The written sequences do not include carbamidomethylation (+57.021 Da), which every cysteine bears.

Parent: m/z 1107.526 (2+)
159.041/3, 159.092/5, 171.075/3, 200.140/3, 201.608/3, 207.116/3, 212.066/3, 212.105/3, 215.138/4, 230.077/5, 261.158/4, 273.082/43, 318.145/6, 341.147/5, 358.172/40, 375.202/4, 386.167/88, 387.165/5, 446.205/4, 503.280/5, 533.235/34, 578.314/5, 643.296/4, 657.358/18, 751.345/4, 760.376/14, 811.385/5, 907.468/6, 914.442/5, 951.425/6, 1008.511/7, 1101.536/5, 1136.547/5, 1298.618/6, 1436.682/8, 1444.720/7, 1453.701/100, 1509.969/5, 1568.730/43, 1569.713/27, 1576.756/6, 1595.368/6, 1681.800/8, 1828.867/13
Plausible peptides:
1) [Carbamyl]-DNIFIDPGYQTFEQELNK (99%)
Mods: carbamylation on the N-terminus
Molecular formula: C99H144N24O34
Bonds covered: 12 of 17
Precursor neutral mass: 2213.037 Da
Stretches of unproven order: P7-Y9, E13-Q14, E15-L16, N17-K18
Peak identities: b1 159.041; y2 261.158; b2 273.082; PGY internal 318.145; a3 358.172; NIF internal 375.202; b3 386.167; PGYQ internal 446.205; y4 503.280; b4 533.235; y6 760.376; y7 907.468; y8 1008.511; y9 1136.547; y12-NH3 1436.682; y12 1453.701; y13 1568.730; y14 1681.800; y15 1828.867

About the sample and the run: The origin of the sample is Homo sapiens. Sample details: strain: U2OS; treatment: hydroxyurea; time: 2 h; extract: His10-SUMO-2 conjugate purification (denaturing). enzyme=trypsin. Method used for fragmentation: HCD.